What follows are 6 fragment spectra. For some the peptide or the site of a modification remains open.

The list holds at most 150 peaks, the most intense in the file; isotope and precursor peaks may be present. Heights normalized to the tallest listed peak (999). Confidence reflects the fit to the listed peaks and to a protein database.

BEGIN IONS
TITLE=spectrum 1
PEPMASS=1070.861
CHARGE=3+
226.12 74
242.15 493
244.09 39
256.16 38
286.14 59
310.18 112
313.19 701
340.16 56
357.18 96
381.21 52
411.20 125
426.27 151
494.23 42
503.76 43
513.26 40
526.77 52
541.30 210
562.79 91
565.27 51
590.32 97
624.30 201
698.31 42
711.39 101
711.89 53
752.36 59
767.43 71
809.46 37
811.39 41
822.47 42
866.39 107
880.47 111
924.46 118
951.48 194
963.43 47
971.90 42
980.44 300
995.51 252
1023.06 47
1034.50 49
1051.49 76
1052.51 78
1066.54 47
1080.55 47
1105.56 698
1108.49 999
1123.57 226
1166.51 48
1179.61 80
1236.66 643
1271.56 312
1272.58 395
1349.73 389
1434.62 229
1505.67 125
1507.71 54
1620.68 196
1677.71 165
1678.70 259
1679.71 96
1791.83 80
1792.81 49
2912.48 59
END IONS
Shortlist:
- [Carbamidomethyl]-ALAIDPQNATALLAIGDAYYGANNQNEAYK (prob. 75%)
Fragment annotation: 226.12 int(PQ), 242.15 b2, 244.09 int(NE), 286.14 int(IGD), 310.18 y2, 313.19 b3, 340.16 int(PQN), 357.18 int(AIGD), 381.21 y3, 411.20 int(PQNA), 426.27 b4, 541.30 b5, 624.30 y5, 752.36 y6, 866.39 y7, 951.48 b9, 963.43 y8-NH3, 980.44 y8, 1051.49 y9, 1105.56 b11-H2O, 1108.49 y10, 1123.57 b11, 1236.66 b12, 1271.56 y11, 1349.73 b13, 1434.62 y12, 1505.67 y13, 1620.68 y14, 1677.71 y15

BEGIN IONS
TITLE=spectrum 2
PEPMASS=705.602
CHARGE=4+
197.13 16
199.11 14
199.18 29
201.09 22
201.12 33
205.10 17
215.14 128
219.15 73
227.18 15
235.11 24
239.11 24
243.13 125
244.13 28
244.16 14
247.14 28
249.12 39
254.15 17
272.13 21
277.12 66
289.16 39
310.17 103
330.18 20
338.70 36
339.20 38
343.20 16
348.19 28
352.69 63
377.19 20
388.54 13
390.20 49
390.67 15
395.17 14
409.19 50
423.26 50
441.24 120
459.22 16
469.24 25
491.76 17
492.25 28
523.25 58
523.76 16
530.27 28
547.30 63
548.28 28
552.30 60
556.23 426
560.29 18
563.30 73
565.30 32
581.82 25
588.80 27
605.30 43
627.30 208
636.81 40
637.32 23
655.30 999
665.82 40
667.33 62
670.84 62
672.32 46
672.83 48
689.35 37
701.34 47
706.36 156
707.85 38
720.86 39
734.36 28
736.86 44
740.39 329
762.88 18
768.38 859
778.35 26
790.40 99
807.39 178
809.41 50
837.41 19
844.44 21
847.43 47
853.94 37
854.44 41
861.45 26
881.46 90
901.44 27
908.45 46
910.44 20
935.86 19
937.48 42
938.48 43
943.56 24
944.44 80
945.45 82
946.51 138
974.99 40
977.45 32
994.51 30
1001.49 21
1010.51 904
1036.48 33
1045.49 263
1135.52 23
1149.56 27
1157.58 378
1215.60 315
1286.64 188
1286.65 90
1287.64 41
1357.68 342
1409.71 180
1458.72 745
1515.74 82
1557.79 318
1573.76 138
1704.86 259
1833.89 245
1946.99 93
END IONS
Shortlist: unidentified

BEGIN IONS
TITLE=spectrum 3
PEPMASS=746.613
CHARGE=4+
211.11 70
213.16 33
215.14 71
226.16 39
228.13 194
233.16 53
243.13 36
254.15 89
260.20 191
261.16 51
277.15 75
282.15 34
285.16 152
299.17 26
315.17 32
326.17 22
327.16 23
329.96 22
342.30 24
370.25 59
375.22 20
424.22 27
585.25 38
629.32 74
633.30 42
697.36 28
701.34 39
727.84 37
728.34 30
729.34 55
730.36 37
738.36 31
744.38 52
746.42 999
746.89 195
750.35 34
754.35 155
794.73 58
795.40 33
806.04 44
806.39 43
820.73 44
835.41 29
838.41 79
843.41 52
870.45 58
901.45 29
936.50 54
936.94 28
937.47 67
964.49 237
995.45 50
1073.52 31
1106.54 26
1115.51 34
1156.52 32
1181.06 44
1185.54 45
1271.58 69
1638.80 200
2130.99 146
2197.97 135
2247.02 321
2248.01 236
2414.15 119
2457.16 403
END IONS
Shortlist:
- VQGIEPIN[Deamidated]GSDAYAIKDGNTTHYYDIK (prob. 75%)
Fragment annotation: 211.11 b2-NH3, 215.14 int(IE-CO), 228.13 b2, 243.13 int(IE), 260.20 y2, 285.16 b3, 299.17 int(QGI), 326.17 int(PIN[Deamidated]), 375.22 y3, 585.25 int(PIN[Deamidated]GSD), 835.41 b8-NH3, 838.41 y6, 901.45 y15++, 1073.52 b21++, 1115.51 y20-NH3++, 1638.80 y14, 2247.02 y20, 2457.16 y22

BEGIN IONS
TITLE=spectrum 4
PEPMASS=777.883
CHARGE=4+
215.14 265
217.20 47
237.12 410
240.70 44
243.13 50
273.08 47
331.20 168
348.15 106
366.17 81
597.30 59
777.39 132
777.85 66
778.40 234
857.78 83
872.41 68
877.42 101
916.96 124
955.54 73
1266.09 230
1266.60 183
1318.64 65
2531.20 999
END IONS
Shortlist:
- TYTIVPEDEEVTVSKVN[Deamidated]EKDDNAVTPSK (prob. 30%)
- TYTIVPEDEEVTVSKVNEKDDN[Deamidated]AVTPSK (prob. 25%)
Fragment annotation, assuming the first: 215.14 int(TI), 237.12 a2, 331.20 y3, 348.15 b3-H2O, 366.17 b3, 877.42 y24+++, 916.96 y17++, 1266.09 y23++, 2531.20 y23

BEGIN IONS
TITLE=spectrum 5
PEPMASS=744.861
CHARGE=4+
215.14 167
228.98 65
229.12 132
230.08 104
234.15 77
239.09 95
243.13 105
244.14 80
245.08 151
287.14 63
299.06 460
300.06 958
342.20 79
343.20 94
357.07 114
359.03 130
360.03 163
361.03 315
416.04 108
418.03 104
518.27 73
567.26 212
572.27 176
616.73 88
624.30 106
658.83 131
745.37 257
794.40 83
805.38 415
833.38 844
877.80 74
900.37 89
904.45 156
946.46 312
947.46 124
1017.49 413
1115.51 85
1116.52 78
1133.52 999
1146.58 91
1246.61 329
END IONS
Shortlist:
- KVDNDFNLAQDEVELINN[Deamidated]VSEAFHSK (prob. 45%)
- KVDNDFNLAQDEVELIN[Deamidated]NVSEAFHSK (prob. 40%)
Fragment annotation, assuming the first: 215.14 int(EL-CO), 229.12 int(EV), 230.08 int(DN), 234.15 y2, 243.13 int(EL), 245.08 int(DE), 342.20 int(VEL), 343.20 b3, 518.27 y4, 567.26 y10++, 572.27 b5, 794.40 y14++, 805.38 y7, 833.38 b7, 904.45 y8, 946.46 b8, 1017.49 b9, 1115.51 y10-H2O, 1133.52 y10, 1246.61 y11

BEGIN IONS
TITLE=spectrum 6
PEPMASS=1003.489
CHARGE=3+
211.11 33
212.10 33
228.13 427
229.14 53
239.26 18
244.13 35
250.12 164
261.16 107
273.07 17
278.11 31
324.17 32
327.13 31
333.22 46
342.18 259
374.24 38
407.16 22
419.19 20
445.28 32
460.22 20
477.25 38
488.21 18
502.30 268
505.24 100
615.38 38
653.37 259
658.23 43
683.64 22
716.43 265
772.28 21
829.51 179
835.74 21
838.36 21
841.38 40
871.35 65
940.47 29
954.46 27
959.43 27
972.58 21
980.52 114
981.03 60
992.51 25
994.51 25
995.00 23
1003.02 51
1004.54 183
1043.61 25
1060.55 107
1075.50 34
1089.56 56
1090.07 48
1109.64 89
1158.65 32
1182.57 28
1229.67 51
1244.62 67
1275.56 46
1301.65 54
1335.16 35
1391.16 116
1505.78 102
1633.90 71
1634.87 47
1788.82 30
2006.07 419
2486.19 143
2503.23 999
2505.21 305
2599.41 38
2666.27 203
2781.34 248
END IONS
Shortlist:
- NINYPNDSEDNVKEFADN[Deamidated]VITIGAINK (prob. 95%)
Fragment annotation: 211.11 b2-NH3, 212.10 int(PN), 228.13 b2, 229.14 b2 13C, 244.13 y2-NH3, 250.12 int(NY-CO), 261.16 y2, 278.11 int(NY), 324.17 b3-H2O, 327.13 int(PND), 342.18 b3, 374.24 y3, 445.28 y4, 477.25 a4, 488.21 b4-NH3, 502.30 y5, 505.24 b4, 615.38 y6, 658.23 int(PNDSED), 716.43 y7, 829.51 y8, 1043.61 y10, 1089.56 y20++, 1090.07 y20++ 13C, 1158.65 y11, 1229.67 y12, 1391.16 y25++, 1505.78 y14, 1633.90 y15, 2486.19 y23-H2O, 2781.34 y25

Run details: Sample source (organism): Flavobacterium johnsoniae. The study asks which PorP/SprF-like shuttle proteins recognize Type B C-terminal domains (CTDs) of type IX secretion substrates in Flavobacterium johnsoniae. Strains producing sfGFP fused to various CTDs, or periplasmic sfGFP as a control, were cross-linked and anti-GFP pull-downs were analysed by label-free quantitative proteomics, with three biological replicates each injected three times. Digestion protease: trypsin. The spectra were recorded on Q Exactive Plus. Where isotope peaks gave a fragment's charge, it was converted to its singly charged m/z.